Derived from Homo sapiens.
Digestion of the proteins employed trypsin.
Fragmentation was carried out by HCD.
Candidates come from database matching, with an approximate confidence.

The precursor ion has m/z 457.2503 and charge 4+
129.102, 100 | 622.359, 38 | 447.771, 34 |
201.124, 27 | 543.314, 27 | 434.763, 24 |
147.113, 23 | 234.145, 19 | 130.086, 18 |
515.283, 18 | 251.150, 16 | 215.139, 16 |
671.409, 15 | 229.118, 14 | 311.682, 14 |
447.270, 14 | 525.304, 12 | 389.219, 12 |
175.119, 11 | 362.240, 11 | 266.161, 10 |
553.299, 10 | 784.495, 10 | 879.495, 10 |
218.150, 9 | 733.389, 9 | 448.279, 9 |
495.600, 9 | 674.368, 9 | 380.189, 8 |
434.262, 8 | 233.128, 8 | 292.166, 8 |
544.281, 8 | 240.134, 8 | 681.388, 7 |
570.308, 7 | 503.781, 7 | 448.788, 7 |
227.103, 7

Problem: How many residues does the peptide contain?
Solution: Number of residues: 15.

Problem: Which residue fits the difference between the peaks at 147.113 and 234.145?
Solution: They sit 87.032 apart, and that matches serine (S) (residue mass 87.032).

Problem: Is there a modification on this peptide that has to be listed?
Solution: The answer is no.

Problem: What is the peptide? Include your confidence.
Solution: {"VELHKNPEKEPYKSK": "high, 99%"}

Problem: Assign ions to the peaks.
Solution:
129.102 y1-H2O
622.359 y5
201.124 a2
147.113 y1
234.145 y2
130.086 y1-NH3
229.118 b2
311.682 y5(2+)
525.304 y4
389.219 int PYK
362.240 y3
553.299 y9(2+)
879.495 y7
733.389 y6-H2O
495.600 y12(3+)
674.368 y11(2+)
240.134 b4(2+)

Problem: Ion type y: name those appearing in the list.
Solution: y1, y2, y3, y4, y5, y7, y9, y11 and y12.